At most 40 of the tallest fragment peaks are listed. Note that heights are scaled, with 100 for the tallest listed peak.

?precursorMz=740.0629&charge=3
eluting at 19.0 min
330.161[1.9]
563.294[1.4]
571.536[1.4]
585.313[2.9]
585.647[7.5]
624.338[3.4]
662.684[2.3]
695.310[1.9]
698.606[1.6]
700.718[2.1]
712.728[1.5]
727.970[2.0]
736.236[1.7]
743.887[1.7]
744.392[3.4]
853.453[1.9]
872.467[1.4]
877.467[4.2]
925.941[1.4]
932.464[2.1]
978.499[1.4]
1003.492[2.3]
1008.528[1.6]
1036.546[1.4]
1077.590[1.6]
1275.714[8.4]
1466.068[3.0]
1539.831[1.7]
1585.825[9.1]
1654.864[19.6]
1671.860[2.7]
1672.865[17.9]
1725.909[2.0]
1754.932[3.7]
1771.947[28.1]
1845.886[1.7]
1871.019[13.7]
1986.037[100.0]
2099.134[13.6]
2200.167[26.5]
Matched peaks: {"b9": 978.499, "b10": 1077.590, "b12": 1275.714, "b14(2+)": 743.887, "b15": 1585.825, "b16": 1672.865, "b17": 1771.947, "b18": 1871.019, "b19": 1986.037, "b20": 2099.134, "y3-H2O": 330.161, "y16-H2O(2+)": 872.467, "y19-NH3(2+)": 1008.528, "b16-H2O": 1654.864, "b17-NH3": 1754.932, "b17-H2O(2+)": 877.467}
Proposed peptide: GKLTGM[+15.9949]AFRVPTPNVSVVDLT
How sure: very strong
Molecular formula: C98H164N26O30S
Monoisotopic mass: 2217.1827 Da
Backbone bonds with an ion: 10 of 20
Neutral mass: 2217.167 Da
Residues the ladder does not order: G1-R9, P11-T12, P13-N14

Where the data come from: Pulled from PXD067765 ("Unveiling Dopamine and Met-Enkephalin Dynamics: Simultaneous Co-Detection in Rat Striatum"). The sample was sourced from Rattus norvegicus. Experimental condition: material: striatal slice releasate; extract: C18 microbead capture. Prep note: protease digestion skipped. Data acquired on timsTOF Pro 2.